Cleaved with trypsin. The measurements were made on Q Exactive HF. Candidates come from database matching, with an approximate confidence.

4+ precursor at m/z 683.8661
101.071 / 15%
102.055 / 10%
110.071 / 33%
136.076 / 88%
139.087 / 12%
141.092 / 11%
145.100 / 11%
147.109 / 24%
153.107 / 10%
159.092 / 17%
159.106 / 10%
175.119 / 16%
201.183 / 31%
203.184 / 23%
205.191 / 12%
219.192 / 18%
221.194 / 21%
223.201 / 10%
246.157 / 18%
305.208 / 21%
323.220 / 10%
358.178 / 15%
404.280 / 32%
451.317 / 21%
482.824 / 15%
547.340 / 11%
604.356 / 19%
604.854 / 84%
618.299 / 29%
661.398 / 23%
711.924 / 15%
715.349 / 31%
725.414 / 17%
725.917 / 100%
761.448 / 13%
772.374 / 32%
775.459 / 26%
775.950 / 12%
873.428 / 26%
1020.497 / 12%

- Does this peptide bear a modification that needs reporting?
  Yes. Modification(s): an iTRAQ 8-plex tag on the N-terminus and an iTRAQ 8-plex tag on K3.

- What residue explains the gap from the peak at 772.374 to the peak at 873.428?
  With a residue mass of 101.048, threonine (T) matches the gap of 101.054.

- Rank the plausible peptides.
  1. (+304.21)-VQK(+304.21)EDIEVYFTGPGWEAR, 0.99

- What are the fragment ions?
    175.119 y1
  246.157 y2
  618.299 y5
  715.349 y6
  358.178 y6++
  772.374 y7
  873.428 y8
  1020.497 y9
  404.280 b1
  482.824 b3++
  547.340 b4++
  604.854 b5++
  661.398 b6++
  725.917 b7++
  775.459 b8++
  101.071 imm(Q)
  102.055 imm(E)
  136.076 imm(Y)
  159.092 imm(W)

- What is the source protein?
  RELA proto-onco, NF-kB subunit (RELA, A0A452EP88), residues 245 to 262; it is shared, with other genes numbering 2.

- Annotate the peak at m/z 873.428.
  The signal at m/z 873.428 is annotated y8: the last 8 residues (TGPGWEAR), charge 1+.

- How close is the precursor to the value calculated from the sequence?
  The error is -2.8 ppm, given a calculated m/z of 683.8680.

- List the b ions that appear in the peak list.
  b1, b3, b4, b5, b6, b7 and b8.